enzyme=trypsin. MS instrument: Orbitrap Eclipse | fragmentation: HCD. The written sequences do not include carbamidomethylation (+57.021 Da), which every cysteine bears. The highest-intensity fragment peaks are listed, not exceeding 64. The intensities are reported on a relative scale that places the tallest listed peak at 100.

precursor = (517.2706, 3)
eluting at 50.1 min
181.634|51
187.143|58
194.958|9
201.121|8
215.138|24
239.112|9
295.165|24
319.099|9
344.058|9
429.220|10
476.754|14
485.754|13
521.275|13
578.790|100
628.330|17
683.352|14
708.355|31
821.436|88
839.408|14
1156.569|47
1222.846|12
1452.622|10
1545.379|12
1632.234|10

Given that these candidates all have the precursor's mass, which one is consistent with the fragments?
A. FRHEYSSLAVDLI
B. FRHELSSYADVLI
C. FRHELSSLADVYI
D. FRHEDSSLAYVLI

C; FRHELSSLADVYI.

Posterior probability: 0.99
Peaks accounted for: y2 = 295.17, b5 = 683.35, b7^2 = 429.22, b8^2 = 485.75, b9^2 = 521.28, b10 = 1156.57, b10^2 = 578.79, b11^2 = 628.33, b7-H2O = 839.41, b8-H2O^2 = 476.75, int. LS = 201.12